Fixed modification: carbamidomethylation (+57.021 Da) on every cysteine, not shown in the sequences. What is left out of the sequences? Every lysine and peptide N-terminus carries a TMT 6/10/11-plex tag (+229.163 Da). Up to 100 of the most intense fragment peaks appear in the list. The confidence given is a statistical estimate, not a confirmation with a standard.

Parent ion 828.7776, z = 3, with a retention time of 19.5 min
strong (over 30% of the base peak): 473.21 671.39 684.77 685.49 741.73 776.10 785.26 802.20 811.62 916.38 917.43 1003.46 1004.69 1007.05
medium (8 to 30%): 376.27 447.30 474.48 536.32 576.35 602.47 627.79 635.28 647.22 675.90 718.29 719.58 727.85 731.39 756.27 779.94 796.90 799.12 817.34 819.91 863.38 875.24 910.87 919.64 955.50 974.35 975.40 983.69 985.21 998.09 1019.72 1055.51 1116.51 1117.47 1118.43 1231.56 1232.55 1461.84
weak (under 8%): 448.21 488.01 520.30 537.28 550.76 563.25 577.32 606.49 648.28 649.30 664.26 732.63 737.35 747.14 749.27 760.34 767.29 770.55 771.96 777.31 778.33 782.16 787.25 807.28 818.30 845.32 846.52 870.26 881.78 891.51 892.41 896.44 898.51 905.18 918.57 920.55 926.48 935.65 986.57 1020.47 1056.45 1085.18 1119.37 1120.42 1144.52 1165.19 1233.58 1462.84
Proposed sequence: QDPFQESGLHLSPTAAEAK
Confidence in the match: 99%
Modifications: only the fixed ones
Molecular formula: C104[13C]8H176N26[15N]2O35
Calculated monoisotopic mass: 2483.3062 Da
Error: +1.9 ppm
Cleavages seen: 12 of 18
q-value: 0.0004
Species: Homo sapiens
Stretches of unproven order: Q1-D2, P3-Q5, S7-L9, P13-T14
Peak labels: 785.26 (b12^2+); 741.73 (b11^2+); 916.38 (y7); 1003.46 (y8); 684.77 (b10^2+); 776.10 (b12-H2O^2+); 473.21 (b2); 671.39 (y17^3+); 376.27 (y1); 817.34 (a5); 1231.56 (b9); 1116.51 (y9); 627.79 (y10^2+); 1117.47 (y9 13C); 756.27 (y13^2+); 447.30 (y2); 974.35 (b6); 647.22 (y4); 675.90 (b10-H2O^2+); 576.35 (y3); 718.29 (y5); 1019.72 (b17^2+); 975.40 (b6 13C); 919.64 (b15^2+); 986.57 (y8-NH3); 845.32 (b5); 898.51 (y7-H2O); 448.21 (y2 13C)

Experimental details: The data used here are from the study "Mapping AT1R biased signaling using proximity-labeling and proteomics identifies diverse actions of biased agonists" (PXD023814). Source organism: Homo sapiens. The sample: material: cells (streptavidin-enriched proximity-labeled proteins); genotype: doxycycline-inducible AT1R-APEX overexpression; extract: biotin-streptavidin enrichment; method: TMT multiplexed labeling, Orbitrap. The proteins underwent trypsin digestion. The experiment used CID for fragmentation. Fragment masses are of low resolution, good to about 0.5 m/z.